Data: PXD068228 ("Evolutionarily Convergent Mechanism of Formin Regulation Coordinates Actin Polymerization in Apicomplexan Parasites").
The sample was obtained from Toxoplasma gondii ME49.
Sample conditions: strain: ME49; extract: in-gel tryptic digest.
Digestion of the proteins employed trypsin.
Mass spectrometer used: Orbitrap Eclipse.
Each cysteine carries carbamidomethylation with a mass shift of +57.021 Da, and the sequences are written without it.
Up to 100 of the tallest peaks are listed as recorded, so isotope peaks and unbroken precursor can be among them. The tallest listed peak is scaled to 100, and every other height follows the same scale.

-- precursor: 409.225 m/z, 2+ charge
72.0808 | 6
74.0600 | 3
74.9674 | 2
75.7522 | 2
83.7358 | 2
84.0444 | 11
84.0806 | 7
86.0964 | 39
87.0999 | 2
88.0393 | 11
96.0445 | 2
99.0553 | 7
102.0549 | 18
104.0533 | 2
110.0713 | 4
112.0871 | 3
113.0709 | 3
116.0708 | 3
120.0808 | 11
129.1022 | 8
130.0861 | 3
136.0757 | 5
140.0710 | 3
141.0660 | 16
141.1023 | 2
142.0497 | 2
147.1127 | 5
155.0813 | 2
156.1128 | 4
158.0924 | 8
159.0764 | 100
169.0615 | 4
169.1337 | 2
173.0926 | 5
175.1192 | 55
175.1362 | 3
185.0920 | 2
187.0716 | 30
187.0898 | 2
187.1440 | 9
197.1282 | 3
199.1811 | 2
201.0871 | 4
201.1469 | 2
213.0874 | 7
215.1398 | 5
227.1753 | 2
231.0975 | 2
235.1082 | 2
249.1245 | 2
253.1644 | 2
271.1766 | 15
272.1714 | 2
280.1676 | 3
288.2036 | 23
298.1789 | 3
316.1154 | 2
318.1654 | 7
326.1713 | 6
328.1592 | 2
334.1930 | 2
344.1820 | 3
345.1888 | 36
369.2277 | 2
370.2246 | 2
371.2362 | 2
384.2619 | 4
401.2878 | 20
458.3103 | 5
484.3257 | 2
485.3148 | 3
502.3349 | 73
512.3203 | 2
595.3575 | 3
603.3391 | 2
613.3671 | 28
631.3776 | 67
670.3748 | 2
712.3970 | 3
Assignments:
mz,ion
175.1192,y1 +R
288.2036,y2 +L
401.2878,y3 +L
502.3349,y4 +T
631.3776,y5 +E
187.0716,b2 +DA
316.1154,b3 +E
158.0924,y1-NH3
271.1766,y2-NH3
384.2619,y3-NH3
484.3257,y4-H2O
613.3671,y5-H2O
169.0615,b2-H2O
88.0393,a1
159.0764,a2
173.0926,AE-CO internal
187.1440,TL-CO internal
197.1282,TL-H2O internal
199.1811,LL-CO internal
201.0871,AE internal
213.0874,ET-H2O internal
215.1398,TL internal
227.1753,LL internal
231.0975,ET internal
326.1713,ETL-H2O internal
344.1820,ETL internal
74.0600,imm(T)
84.0444,imm(E-H2O)
86.0964,imm(L/I)
102.0549,imm(E)
112.0871,imm(R-NH3)
87.0999,imm(L/I) iso1
Best match: DAETLLR (prob. 0.99)
Elemental formula: C34H60N10O13 | Calculated mass: 816.4341 Da | Bond coverage: 5 of 6 | From protein: NUP210 Ig-like domain-containing protein (TGME49_297745, S8GJZ6) | Protein positions: 3434-3440 | Observed mass: 816.435 Da | Order not shown by the fragments: D1-A2